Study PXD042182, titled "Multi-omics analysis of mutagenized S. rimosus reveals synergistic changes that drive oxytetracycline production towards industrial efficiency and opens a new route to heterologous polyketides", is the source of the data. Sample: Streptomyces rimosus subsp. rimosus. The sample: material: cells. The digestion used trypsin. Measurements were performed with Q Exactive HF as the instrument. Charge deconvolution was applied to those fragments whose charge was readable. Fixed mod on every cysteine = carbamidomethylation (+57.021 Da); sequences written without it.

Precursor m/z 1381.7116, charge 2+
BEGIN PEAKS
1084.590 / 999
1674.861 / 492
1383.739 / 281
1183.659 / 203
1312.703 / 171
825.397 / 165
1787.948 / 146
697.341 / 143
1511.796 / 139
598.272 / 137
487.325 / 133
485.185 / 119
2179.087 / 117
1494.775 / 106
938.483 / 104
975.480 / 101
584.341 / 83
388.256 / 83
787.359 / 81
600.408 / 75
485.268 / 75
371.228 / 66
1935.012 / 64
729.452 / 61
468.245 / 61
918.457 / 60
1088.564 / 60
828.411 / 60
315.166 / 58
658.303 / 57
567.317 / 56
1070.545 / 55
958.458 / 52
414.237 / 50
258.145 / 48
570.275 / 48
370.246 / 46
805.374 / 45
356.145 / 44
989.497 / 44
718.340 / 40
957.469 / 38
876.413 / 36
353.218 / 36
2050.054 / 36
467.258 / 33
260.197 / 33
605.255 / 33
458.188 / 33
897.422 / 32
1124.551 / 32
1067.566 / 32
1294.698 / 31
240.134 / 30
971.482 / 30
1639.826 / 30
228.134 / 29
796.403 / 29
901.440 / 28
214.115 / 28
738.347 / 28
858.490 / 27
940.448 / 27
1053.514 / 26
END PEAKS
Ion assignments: y2+ (260.20), y3+ (388.26), y4+ (487.33), y5+ (600.41), y6+ (729.45), y7+ (858.49), y9+ (1084.59), y10+ (1183.66), y11+ (1312.70), y12+ (1383.74), y13+ (1511.80), y14+ (1674.86), y15+ (1787.95), y16+ (1935.01), y17+ (2050.05), y18+ (2179.09), b3+ (258.15), b4+ (371.23), b5+ (485.27), b6+ (584.34), b8+ (828.41), b9+ (975.48), b10+ (1088.56), y3-H2O+ (370.25), y9-NH3+ (1067.57), y11-H2O+ (1294.70), y13-NH3+ (1494.78), b3-H2O+ (240.13), b4-H2O+ (353.22), b5-H2O+ (467.26), b5-NH3+ (468.25), b6-NH3+ (567.32), b9-H2O+ (957.47), b9-NH3+ (958.46), b10-H2O+ (1070.55), int. LN (228.13), int. SLN (315.17), int. PEE (356.15), int. VSLN (414.24), int. NVED (458.19), int. PEEE (485.19), int. PEEEI (598.27), int. PEEEIV (697.34)
Best match: AVSLNVEDFIYQAEVPEEEIVQIK (99%)
Precursor mass error: +0.9 ppm | Share of listed intensity explained: 83% | Bonds covered: 19 of 23 | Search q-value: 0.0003 | Taxon: Streptomyces rimosus